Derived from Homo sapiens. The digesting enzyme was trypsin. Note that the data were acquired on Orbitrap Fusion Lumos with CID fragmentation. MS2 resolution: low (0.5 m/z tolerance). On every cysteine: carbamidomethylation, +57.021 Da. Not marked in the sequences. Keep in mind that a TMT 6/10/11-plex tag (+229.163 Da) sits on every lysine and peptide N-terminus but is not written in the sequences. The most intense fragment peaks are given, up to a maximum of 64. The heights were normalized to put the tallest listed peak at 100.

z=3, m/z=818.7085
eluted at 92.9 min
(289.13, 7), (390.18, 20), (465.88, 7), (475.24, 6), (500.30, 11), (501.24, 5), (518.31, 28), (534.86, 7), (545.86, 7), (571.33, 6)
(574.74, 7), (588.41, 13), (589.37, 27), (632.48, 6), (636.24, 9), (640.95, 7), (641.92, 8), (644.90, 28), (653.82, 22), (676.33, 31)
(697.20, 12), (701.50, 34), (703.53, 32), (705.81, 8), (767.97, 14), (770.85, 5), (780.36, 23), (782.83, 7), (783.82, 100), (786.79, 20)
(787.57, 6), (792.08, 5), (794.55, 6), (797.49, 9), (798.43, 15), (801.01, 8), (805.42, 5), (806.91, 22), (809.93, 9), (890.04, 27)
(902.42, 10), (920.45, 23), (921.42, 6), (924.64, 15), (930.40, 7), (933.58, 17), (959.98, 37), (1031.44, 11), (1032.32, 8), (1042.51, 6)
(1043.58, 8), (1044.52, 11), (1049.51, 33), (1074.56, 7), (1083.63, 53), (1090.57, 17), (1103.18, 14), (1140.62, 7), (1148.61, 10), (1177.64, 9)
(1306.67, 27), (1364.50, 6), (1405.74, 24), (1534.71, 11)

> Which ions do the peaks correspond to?
b17²⁺: 1083.63
b15-H2O²⁺: 959.98
b4: 701.50
y10: 1049.51
b10²⁺: 703.53
y7: 676.33
y5: 518.31
b13²⁺: 890.04
b9: 1306.67
y6: 589.37
b10: 1405.74
y9: 920.45
b9²⁺: 653.82
y4: 390.18
b14²⁺: 933.58
b7: 1090.57
b5-NH3: 798.43
b14-H2O²⁺: 924.64
b18-H2O²⁺: 1103.18
b11²⁺: 767.97
b3: 588.41
y10-H2O: 1031.44
b11: 1534.71
y5-H2O: 500.30
y9-H2O: 902.42
y11: 1148.61
b5-H2O: 797.49
b8: 1177.64
y10-H2O+i: 1032.32
b6²⁺: 465.88
b17-H2O²⁺: 1074.56
b7²⁺: 545.86
y3: 289.13
b19²⁺: 1140.62
b6: 930.40
y11²⁺: 574.74
b2: 475.24
y9+i: 921.42
y13: 1364.50
y5-H2O+i: 501.24
y8: 805.42

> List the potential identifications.
MNLLNDCSEVEDESAQTGGR 99%

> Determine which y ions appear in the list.
y3, y4, y5, y6, y7, y8, y9, y10, y11 and y13.

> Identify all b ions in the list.
b2, b3, b4, b6, b7, b8, b9, b10, b11, b13, b14, b17 and b19.

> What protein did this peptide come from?
Neurofibromin (NF1, P21359), residues 1111 to 1130.

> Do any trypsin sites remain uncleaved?
The peptide contains none.